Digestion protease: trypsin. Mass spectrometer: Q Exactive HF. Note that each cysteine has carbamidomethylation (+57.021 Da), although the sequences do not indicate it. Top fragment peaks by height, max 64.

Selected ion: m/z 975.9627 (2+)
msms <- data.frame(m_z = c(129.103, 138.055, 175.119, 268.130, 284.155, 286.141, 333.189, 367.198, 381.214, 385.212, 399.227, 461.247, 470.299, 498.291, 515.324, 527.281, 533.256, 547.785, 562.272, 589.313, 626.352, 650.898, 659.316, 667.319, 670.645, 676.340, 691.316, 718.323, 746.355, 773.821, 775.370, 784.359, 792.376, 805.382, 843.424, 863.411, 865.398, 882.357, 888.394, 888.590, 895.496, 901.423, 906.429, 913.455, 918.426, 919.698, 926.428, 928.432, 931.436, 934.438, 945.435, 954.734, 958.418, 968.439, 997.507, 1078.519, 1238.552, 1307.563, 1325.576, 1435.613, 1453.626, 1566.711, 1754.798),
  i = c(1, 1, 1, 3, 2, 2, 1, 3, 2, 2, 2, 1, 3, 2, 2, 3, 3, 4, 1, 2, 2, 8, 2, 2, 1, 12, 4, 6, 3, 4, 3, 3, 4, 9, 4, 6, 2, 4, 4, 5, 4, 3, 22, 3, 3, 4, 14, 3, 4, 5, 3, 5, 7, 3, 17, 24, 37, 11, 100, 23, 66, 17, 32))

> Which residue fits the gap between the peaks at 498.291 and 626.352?
Spacing 128.061 -> glutamine (Q), residue mass 128.059.

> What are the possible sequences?
VPSTLQSCTATESGAQTGR (99%)

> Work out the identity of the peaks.
y1 175.119, y3 333.189, y4 461.247, y6 589.313, y7 676.340, y8 805.382, y9 906.429, y11 1078.519, y12 1238.552, y13 1325.576, y14 1453.626, y15 1566.711, y17 1754.798, y18(2+) 926.428, b3 284.155, b4 385.212, b5 498.291, b6 626.352, y7-NH3 659.316, y13-H2O 1307.563, y14-H2O 1435.613, y14-H2O(2+) 718.323, b4-H2O 367.198, a5 470.299, int PST-H2O 268.130, int PST 286.141, int PSTL 399.227, int PSTLQ 527.281

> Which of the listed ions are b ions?
b3, b4, b5 and b6.

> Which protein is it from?
Uncharacterized protein (TGVEG_285250, V4Z9G5, Toxoplasma gondii), residues 239 to 257; it is shared, with other genes numbering 1.

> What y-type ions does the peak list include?
y1, y3, y4, y6, y7, y8, y9, y11, y12, y13, y14, y15, y17 and y18.

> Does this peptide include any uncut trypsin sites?
No site was missed.